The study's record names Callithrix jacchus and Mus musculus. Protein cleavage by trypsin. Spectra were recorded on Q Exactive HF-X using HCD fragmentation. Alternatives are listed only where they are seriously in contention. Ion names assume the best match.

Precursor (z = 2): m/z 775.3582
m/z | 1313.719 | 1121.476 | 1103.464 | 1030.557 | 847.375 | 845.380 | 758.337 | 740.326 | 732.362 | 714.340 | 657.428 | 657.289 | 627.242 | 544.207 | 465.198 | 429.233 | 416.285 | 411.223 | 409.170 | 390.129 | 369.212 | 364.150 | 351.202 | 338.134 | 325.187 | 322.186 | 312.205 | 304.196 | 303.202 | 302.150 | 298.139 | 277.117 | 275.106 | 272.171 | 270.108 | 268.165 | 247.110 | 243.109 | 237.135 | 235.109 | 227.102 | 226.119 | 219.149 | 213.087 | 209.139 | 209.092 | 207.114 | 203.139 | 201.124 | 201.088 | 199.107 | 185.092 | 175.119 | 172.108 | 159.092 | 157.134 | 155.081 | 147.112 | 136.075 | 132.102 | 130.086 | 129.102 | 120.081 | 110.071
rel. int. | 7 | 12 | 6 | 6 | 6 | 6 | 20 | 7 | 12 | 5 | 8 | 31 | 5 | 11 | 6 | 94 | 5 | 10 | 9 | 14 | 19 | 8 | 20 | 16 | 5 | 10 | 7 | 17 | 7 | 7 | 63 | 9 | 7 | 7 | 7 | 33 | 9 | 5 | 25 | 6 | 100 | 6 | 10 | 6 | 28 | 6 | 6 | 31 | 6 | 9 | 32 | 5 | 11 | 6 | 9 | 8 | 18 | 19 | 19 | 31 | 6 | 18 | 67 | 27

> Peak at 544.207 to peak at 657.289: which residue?
Observed 113.082, residue mass 113.084, matched to leucine or isoleucine (L/I).

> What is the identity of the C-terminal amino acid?
Leucine or isoleucine, L/I.

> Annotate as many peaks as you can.
120.081 → immonium F
132.102 → y1
203.139 → y2
247.110 → a2
268.165 → int. PGL
270.108 → int. DPG
275.106 → b2
298.139 → int. PEA
364.150 → int. SFE
369.212 → int. PGLT
390.129 → b3
411.223 → y4-H2O
429.233 → y4
465.198 → int. TSFE
544.207 → b5
657.289 → b6
740.326 → b7-H2O
758.337 → b7
1103.464 → b10-H2O
1121.476 → b10

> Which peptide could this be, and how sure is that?
IC(cm)DPGLTSFEPEAL (99%)

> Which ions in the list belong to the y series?
y1, y2 and y4.

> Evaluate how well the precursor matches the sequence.
Against the calculated m/z of 775.3582, the error is 0.0 ppm.

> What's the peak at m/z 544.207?
At m/z 544.207 the ion is b5, which denotes the first 5 residues (ICDPG), charge 1+.